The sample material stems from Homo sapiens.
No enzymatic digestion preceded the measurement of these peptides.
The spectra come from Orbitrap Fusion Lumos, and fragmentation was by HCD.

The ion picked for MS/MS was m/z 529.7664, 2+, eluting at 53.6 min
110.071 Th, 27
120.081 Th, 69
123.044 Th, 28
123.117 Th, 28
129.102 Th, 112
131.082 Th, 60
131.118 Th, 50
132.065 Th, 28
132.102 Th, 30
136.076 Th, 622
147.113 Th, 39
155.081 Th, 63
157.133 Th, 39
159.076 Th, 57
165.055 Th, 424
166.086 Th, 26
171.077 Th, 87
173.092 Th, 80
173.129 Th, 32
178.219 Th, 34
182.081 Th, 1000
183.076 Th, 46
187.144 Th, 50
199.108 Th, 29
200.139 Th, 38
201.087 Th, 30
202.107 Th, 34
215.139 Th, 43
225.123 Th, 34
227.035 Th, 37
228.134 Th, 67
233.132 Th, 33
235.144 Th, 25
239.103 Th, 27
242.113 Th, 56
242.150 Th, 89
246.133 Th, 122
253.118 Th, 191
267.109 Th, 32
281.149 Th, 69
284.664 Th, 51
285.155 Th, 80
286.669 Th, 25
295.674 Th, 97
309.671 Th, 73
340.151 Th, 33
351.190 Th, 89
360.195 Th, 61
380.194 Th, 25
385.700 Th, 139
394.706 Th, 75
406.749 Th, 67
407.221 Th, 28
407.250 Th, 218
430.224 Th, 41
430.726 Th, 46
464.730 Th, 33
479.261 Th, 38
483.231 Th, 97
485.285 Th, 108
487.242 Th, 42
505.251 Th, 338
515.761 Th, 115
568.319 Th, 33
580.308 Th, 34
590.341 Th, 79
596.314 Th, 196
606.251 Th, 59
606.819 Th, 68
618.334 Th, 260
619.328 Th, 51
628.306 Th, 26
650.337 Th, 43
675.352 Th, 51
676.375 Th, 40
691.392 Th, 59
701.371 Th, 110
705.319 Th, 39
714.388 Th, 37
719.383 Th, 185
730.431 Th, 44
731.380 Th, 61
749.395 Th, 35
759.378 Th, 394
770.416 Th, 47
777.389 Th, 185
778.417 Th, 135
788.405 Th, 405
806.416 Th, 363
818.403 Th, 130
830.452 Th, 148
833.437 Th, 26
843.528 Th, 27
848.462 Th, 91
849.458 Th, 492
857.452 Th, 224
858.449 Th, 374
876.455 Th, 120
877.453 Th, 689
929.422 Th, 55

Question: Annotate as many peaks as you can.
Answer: 182.081 is y1 +Y, 253.118 is y2 +A, 340.151 is y3 +S, 505.251 is b4, 618.334 is b5 +I, 309.671 is b5++, 719.383 is b6 +T, 360.195 is b6++, 806.416 is b7 +S, 877.453 is b8 +A, 487.242 is b4-H2O, 701.371 is b6-H2O, 351.190 is b6-H2O++, 788.405 is b7-H2O, 394.706 is b7-H2O++, 430.224 is b8-H2O++, 590.341 is a5, 691.392 is a6, 778.417 is a7, 849.458 is a8, 131.082 is internal SA-CO, 159.076 is internal SA, 187.144 is internal IT-CO, 215.139 is internal IT, 120.081 is F immonium, 136.076 is Y immonium

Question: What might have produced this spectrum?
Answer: RFNSITSAY - confident

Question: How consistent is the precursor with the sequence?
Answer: Theoretical m/z = 529.7669, thus error = -1.0 ppm.

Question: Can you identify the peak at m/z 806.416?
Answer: At m/z 806.416: b7, corresponding to the first 7 residues (RFNSITS), charge 1+.

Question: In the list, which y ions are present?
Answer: y1, y2 and y3.